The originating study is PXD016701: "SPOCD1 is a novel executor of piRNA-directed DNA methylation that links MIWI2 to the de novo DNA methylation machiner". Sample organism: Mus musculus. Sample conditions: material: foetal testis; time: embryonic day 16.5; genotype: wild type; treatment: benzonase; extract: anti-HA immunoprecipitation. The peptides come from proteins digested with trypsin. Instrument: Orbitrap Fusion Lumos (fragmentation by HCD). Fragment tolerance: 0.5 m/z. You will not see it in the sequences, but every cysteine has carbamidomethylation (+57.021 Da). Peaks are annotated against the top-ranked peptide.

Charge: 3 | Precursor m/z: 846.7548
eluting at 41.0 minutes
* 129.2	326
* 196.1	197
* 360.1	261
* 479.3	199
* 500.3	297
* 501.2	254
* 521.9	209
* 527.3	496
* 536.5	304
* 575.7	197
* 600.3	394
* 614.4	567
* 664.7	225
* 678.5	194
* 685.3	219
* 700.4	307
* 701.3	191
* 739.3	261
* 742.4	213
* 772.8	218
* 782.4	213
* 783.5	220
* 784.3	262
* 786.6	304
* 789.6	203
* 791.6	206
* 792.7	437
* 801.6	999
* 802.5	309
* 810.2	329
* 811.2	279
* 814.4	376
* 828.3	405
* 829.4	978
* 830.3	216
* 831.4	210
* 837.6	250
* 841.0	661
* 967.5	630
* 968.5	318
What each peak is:
a1 129.2
y5-NH3 500.3
b10++ 536.5
y17+++ 575.7
b11++ 600.3
y6 614.4
b13++ 678.5
y7 742.4
b15++ 786.6
b8 814.4
p-H2O+++ 841.0
y10 967.5
y10 iso1 968.5
First choice: RPEATTASKEQGVESPGAQPASSPR
Confidence in the match: fairly high, 90%
Calculated monoisotopic mass: 2537.2470 Da | Intensity explained: 36% | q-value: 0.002 | Protein: Alpha-taxilin (Txlna, Q6PAM1) | Protein's organism: Mus musculus